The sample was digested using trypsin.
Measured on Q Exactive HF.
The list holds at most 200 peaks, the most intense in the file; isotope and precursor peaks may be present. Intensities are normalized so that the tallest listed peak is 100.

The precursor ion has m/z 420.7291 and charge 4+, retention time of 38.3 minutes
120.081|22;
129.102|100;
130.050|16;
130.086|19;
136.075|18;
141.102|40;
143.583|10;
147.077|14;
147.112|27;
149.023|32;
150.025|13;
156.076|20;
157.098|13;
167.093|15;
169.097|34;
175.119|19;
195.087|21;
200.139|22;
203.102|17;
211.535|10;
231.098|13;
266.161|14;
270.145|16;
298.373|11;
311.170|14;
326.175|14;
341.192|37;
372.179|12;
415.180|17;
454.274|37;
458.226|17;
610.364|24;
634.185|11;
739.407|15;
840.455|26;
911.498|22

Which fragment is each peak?
- 147.112: y1+ +K
- 341.192: y3+ +GH
- 454.274: y4+ +L
- 610.364: y6+ +GV
- 739.407: y7+ +E
- 911.498: y9+ +AT
- 200.139: b2+ +AK
- 458.226: b4+ +EE
- 840.455: b8+
- 129.102: y1-H2O+
- 130.086: y1-NH3+
- 266.161: y2-H2O+
- 311.170: b3-H2O+
- 270.145: internal-TPA

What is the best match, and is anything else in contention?
AKEEITPATEGVLGHK, 99%

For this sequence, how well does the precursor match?
Calc. m/z 420.7295, error -1.0 ppm.

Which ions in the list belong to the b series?
b2, b4 and b8.

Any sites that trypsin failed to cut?
Missed sites: 1, after K2.

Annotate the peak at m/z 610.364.
Peak at m/z 610.364, assigned y6+: the last 6 residues (GVLGHK), charge 1+.